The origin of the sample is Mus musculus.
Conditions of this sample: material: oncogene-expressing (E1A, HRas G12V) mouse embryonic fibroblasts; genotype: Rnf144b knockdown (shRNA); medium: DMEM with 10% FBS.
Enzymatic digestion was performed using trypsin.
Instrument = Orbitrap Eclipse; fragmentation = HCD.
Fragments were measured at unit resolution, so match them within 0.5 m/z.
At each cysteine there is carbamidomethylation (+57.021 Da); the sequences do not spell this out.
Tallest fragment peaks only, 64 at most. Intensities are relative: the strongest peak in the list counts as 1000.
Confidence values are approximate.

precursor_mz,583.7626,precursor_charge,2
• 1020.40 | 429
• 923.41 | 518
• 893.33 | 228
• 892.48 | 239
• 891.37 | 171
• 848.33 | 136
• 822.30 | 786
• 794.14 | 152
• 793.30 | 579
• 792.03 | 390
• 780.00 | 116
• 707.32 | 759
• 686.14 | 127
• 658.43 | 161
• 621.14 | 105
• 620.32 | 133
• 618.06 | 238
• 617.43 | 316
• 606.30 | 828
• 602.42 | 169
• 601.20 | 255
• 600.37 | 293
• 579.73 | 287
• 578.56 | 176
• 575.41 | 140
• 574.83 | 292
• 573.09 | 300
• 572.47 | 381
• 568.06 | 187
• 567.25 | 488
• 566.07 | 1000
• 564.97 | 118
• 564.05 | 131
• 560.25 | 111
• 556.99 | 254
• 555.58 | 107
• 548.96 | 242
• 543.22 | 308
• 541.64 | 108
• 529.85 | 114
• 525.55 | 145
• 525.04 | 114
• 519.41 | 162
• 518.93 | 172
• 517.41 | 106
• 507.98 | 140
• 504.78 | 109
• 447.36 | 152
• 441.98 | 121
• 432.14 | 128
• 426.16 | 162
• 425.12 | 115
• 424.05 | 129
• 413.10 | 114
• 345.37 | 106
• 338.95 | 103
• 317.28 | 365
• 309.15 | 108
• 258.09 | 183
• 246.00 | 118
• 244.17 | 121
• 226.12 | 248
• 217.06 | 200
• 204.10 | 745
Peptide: ENTDTSSDIGK - 99%
Error: +0.7 ppm | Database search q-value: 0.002 | Source protein: Claspin (Clspn, Q80YR7) | Protein's organism: Mus musculus | Stretches of unproven order: E1-N2, S6-D8
Peak annotations: y2 (204.10) | b2-H2O (226.12) | b2 (244.17) | y3 (317.28) | y4 or a4 (432.14) | y10^2+ or y5 (519.41) | b5-H2O (543.22) | precursor-H2O^2+ (574.83) | y6 (606.30) | y7 (707.32) | y8 (822.30) | y9 (923.41) | b10 (1020.40)